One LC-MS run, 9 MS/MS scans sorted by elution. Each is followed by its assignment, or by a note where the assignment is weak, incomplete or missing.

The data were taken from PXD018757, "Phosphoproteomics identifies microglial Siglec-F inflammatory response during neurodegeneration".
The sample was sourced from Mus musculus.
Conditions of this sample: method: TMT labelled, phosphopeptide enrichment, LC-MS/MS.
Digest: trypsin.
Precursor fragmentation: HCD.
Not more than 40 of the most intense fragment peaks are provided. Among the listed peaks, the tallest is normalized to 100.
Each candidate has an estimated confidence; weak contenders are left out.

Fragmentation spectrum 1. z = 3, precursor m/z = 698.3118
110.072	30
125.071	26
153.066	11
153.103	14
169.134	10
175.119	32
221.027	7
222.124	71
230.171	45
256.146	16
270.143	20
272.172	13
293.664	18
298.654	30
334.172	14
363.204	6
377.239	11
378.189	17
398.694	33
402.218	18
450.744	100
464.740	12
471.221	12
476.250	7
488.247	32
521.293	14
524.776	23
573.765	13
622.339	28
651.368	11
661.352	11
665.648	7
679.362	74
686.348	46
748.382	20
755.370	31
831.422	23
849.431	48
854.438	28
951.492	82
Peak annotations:
y1	175.12
y4	488.25
y6	686.35
y10++	573.77
b1	377.24
b3	521.29
b4	622.34
b5	679.36
y4-NH3	471.22
y7-H3PO4	755.37
y7-H3PO4++	378.19
y8-H3PO4	854.44
y9-H3PO4	951.49
y9-H3PO4++	476.25
y10-H3PO4++	524.78
b5-H2O	661.35
b6-H2O	748.38
b7-H3PO4	849.43
a5	651.37
prec-H3PO4+++	665.65
cleaved tag	230.17
Rank 1: (+229.16)-FGSTGST(+79.97)PPVS(+79.97)PTPSER
Estimated confidence: 75%
Not ruled out: (+229.16)-FGSTGS(+79.97)TPPVS(+79.97)PTPSER, 25%
Positional isomers that this scan does not fully resolve.

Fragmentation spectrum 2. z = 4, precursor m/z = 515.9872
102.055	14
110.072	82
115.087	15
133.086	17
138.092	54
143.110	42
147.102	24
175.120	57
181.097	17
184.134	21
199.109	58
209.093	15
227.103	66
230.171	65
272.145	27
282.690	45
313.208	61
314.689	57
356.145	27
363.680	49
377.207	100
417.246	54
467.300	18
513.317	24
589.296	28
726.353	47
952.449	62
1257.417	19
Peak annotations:
y1	175.12
y3	417.25
y5	589.30
y6	726.35
y6++	363.68
y8	952.45
b1	377.21
int. PE-CO	199.11
int. PE-H2O	209.09
int. PE	227.10
int. PEE	356.15
Imm-E	102.06
Imm-H	110.07
cleaved tag	230.17
Rank 1: (+229.16)-M(+15.99)PS(+79.97)IPEEPEHGDLER
Estimated confidence: 90%
Formula: C81[13C]4H135N21[15N]O33PS

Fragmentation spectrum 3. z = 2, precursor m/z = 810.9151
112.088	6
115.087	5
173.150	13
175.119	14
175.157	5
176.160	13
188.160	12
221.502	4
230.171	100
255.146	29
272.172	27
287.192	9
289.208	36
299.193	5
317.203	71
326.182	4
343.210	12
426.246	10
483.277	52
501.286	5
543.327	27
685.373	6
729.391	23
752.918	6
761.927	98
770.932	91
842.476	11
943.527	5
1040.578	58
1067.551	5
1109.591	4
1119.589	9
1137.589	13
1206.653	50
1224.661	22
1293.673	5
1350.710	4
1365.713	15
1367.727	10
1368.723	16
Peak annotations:
y1	175.12
y2	272.17
y3	343.21
y5	543.33
y7	729.39
y8	842.48
y9	943.53
y10	1040.58
b1	317.20
y2-NH3	255.15
y3-NH3	326.18
y11-H3PO4	1109.59
y12-H3PO4	1206.65
b3-H3PO4	483.28
b9-H3PO4	1067.55
a1	289.21
prec-H3PO4++	761.93
Imm-R-NH3	112.09
cleaved tag	230.17
Rank 1: (+229.16)-SPS(+79.97)PTLGESLAPR
Estimated confidence: 95%
Formula: C64[13C]4H115N17[15N]O25P

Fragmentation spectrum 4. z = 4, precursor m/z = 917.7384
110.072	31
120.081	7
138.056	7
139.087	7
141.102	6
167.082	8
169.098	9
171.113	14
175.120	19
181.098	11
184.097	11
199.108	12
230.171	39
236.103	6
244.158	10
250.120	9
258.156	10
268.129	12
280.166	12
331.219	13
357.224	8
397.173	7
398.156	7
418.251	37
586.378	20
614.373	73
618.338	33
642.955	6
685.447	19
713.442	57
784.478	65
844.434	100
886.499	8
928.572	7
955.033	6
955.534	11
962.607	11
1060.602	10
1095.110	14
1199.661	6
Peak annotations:
y1	175.12
y5	618.34
y7	844.43
y13++	886.50
y14++	955.03
b1	331.22
b2	418.25
b4	614.37
b5	713.44
b6	784.48
a4	586.38
a5	685.45
int. AP-CO	141.10
int. AP	169.10
int. VA	171.11
int. PT-H2O	181.10
int. PT	199.11
Imm-H	110.07
Imm-F	120.08
cleaved tag	230.17
y14++ isotope	955.53
Rank 1: (+229.16)-TSPVVAPTSEPSS(+79.97)PLHTQLLK(+229.16)DPEPAFQR
Estimated confidence: 50%
Not ruled out: (+229.16)-TSPVVAPTS(+79.97)EPSSPLHTQLLK(+229.16)DPEPAFQR, 15%; (+229.16)-TSPVVAPTSEPS(+79.97)SPLHTQLLK(+229.16)DPEPAFQR, 15%; (+229.16)-TSPVVAPT(+79.97)SEPSSPLHTQLLK(+229.16)DPEPAFQR, 10%
Positional isomers that this scan does not fully resolve.

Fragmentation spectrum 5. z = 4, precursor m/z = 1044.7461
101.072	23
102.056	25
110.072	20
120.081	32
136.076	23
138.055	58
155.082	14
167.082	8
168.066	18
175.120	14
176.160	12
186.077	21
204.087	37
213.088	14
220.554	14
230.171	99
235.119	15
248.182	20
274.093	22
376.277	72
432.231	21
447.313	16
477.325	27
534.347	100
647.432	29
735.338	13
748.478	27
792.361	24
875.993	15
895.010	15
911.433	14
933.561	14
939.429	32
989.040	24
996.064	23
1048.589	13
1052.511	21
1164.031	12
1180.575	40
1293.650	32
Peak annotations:
y1	376.28
y2	477.33
y3	534.35
y4	647.43
y5	748.48
y7	933.56
y8	1048.59
b2	432.23
b5	735.34
b6	792.36
b7	939.43
b8	1052.51
b9	1180.58
b10	1293.65
a7	911.43
int. PH	235.12
Imm-Q	101.07
Imm-E	102.06
Imm-H	110.07
Imm-F	120.08
cleaved tag	230.17
Rank 1: (+229.16)-SDSSEGFLQLPHQDS(+79.97)QDSSSVGSNSLEDGQTLGTK(+229.16)
Estimated confidence: 15%
Not ruled out: (+229.16)-SDSSEGFLQLPHQDSQDSSSVGSNS(+79.97)LEDGQTLGTK(+229.16), 15%; (+229.16)-SDSSEGFLQLPHQDSQDS(+79.97)SSVGSNSLEDGQTLGTK(+229.16), 15%; (+229.16)-SDSSEGFLQLPHQDSQDSS(+79.97)SVGSNSLEDGQTLGTK(+229.16), 15%
Positional isomers that this scan does not fully resolve.

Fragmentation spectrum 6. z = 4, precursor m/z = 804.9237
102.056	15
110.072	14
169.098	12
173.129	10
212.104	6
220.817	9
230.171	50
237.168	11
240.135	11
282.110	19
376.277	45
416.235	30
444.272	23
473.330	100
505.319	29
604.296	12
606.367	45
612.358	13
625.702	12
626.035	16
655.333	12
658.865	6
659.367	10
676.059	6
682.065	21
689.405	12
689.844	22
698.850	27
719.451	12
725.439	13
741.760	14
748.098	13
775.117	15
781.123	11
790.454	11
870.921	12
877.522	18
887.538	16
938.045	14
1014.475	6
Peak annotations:
y1	376.28
y2	505.32
y3	606.37
y4	719.45
y6	877.52
b5-H3PO4	887.54
b5-H3PO4++	444.27
b9-H2O++	655.33
b10-H3PO4++	658.87
b10-H2O++	698.85
Imm-E	102.06
cleaved tag	230.17
Rank 1: (+229.16)-SSK(+229.16)GS(+79.97)PTGSSPNNASELSLASLTEK(+229.16)
Estimated confidence: 65%
Not ruled out: (+229.16)-SS(+79.97)K(+229.16)GSPTGSSPNNASELSLASLTEK(+229.16), 10%; (+229.16)-S(+79.97)SK(+229.16)GSPTGSSPNNASELSLASLTEK(+229.16), 10%
Positional isomers that this scan does not fully resolve.

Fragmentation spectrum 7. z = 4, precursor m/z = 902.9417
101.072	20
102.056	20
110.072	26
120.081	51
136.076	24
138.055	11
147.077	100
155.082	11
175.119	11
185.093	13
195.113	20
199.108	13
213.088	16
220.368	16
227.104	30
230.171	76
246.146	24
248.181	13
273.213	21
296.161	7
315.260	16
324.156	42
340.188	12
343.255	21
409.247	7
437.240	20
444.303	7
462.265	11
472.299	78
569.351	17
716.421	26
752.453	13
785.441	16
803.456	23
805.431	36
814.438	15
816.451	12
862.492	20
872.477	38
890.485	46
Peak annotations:
y1	147.08
y2	246.15
b1	343.26
b2	472.30
b3	569.35
b4	716.42
b5	803.46
b6	890.49
b5-H2O	785.44
b6-H2O	872.48
a1	315.26
a2	444.30
a6	862.49
int. SP	185.09
int. PP	195.11
int. EP-CO	199.11
int. PD	213.09
int. EP	227.10
int. PPE	324.16
int. PEL	340.19
int. PPEL	437.24
int. PDVM(+15.99)K(+229.16)	816.45
Imm-Q	101.07
Imm-E	102.06
Imm-F	120.08
cleaved tag	230.17
Rank 1: (+229.16)-IEPFSSPPELPDVM(+15.99)K(+229.16)PQDSGGS(+79.97)ANEQAVQ
Estimated confidence: 35%
Not ruled out: (+229.16)-IEPFSSPPELPDVM(+15.99)K(+229.16)PQDS(+79.97)GGSANEQAVQ, 35%; (+229.16)-IEPFSS(+79.97)PPELPDVM(+15.99)K(+229.16)PQDSGGSANEQAVQ, 15%
Positional isomers that this scan does not fully resolve.

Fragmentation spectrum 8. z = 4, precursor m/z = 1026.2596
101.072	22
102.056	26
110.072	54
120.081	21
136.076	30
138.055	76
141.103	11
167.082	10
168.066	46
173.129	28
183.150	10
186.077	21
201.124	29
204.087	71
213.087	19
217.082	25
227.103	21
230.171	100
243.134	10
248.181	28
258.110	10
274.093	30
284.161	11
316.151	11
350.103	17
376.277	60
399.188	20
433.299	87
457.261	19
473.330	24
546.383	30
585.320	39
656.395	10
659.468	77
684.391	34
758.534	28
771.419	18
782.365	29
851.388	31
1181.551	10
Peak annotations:
y1	376.28
y2	433.30
y3	546.38
y4	659.47
y5	758.53
b5	782.37
b3-H3PO4	457.26
b4-H3PO4	585.32
b5-H3PO4	684.39
b6-H3PO4	771.42
b6-H2O	851.39
int. SL-CO	173.13
int. SL	201.12
int. DT	217.08
int. LE	243.13
int. EQ	258.11
int. SLD	316.15
int. DSM(+15.99)	350.10
Imm-Q	101.07
Imm-E	102.06
Imm-H	110.07
cleaved tag	230.17
Rank 1: (+229.16)-SAS(+79.97)QVSLDTLSLDSM(+15.99)VLEEQAESDGSDSHVLLGK(+229.16)
Estimated confidence: 70%
Not ruled out: (+229.16)-S(+79.97)ASQVSLDTLSLDSM(+15.99)VLEEQAESDGSDSHVLLGK(+229.16), 20%
Positional isomers that this scan does not fully resolve.

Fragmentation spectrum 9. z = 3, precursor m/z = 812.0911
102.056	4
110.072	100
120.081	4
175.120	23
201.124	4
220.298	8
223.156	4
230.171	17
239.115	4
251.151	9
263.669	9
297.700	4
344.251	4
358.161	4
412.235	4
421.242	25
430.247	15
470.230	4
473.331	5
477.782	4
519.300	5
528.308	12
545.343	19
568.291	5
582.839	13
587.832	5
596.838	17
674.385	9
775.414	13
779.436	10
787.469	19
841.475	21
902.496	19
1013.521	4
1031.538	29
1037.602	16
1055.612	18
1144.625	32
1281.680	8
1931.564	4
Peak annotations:
y1	175.12
y5	545.34
y6	674.39
y7	787.47
y8	902.50
y9	1031.54
y10	1144.63
y11	1281.68
b6++	470.23
y9-H2O	1013.52
b3-H3PO4++	263.67
b6-H3PO4	841.48
b6-H3PO4++	421.24
b7-H3PO4++	477.78
b8-H3PO4	1055.61
b8-H2O++	568.29
b9-H3PO4++	596.84
b12-H3PO4++	775.41
prec-H3PO4+++	779.44
int. LS	201.12
int. HL-CO	223.16
int. TH	239.12
int. HL	251.15
int. LED	358.16
Imm-E	102.06
Imm-H	110.07
cleaved tag	230.17
Rank 1: (+229.16)-RAS(+79.97)LSDLTHLEDIEGLTVR
Estimated confidence: 90%
Not ruled out: (+229.16)-RASLS(+79.97)DLTHLEDIEGLTVR, 5%
Positional isomers that this scan does not fully resolve.
Formula: C98[13C]4H174N28[15N]O37P